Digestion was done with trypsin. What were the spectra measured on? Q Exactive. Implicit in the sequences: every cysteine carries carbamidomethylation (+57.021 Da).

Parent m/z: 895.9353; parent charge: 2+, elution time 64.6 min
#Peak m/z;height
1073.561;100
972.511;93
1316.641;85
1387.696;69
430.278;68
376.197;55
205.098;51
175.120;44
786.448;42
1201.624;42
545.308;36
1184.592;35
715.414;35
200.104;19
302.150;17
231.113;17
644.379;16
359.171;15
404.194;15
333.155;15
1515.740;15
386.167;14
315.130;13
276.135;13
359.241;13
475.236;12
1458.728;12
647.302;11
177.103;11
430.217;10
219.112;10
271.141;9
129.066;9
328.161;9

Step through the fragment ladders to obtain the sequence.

The precursor, m/z 895.9353 with charge state 2+, has neutral mass 1789.856 Da.

y ladder (C-terminus first), start = water + proton (19.018):
y1 175.120: +156.102 = R
y3 359.241: +184.121 = possibly A + L/I (order not shown)
y4 430.278: +71.037 = A
y5 545.308: +115.030 = D
y6 644.379: +99.071 = V
y7 715.414: +71.035 = A
y8 786.448: +71.034 = A
y ion 972.511: +186.063 = possibly W, or A + D, or E + G (order not shown)
y ion 1073.561: +101.050 = T
y ion 1201.624: +128.063 = Q
y ion 1316.641: +115.017 = D
y ion 1387.696: +71.055 = A
y ion 1458.728: +71.032 = A
y ion 1515.740: +57.012 = G
The last y ion falls 275.12 short of MH+, which corresponds to possibly F + Q, or K + M(+15.99) (order not shown)

b ladder, read from the N-terminal end, beginning with a proton (1.007):
b2 205.098: +204.091 = possibly F + G (order not shown)
b3 276.135: +71.037 = A
b4 333.155: +57.020 = G
b5 404.194: +71.039 = A
b6 475.236: +71.042 = A

Reading, N- to C-terminus: <204.091>AGAADQT<186.063>AAVDA<184.121>R (unresolved stretches are given as masses).

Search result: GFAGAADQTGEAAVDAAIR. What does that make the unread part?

204.091 = GF (calculated 204.090)
186.063 = GE (calculated 186.064)
184.121 = AI (calculated 184.121)
The peptide's calculated mass is 1789.859 Da.

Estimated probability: 99%
Fragment annotation:
| m/z | ion |
|---|---|
| 175.120 | y1 |
| 359.241 | y3 |
| 430.278 | y4 |
| 545.308 | y5 |
| 644.379 | y6 |
| 715.414 | y7 |
| 786.448 | y8 |
| 972.511 | y10 |
| 1073.561 | y11 |
| 1201.624 | y12 |
| 1316.641 | y13 |
| 1387.696 | y14 |
| 1458.728 | y15 |
| 1515.740 | y16 |
| 205.098 | b2 |
| 276.135 | b3 |
| 333.155 | b4 |
| 404.194 | b5 |
| 475.236 | b6 |
| 1184.592 | y12-NH3 |
| 177.103 | a2 |
| 376.197 | a5 |
| 129.066 | int(AG) |
| 200.104 | int(AGA) |
| 219.112 | int(FA) |
| 271.141 | int(AGAA) |
| 315.130 | int(ADQ) |
| 386.167 | int(AADQ) |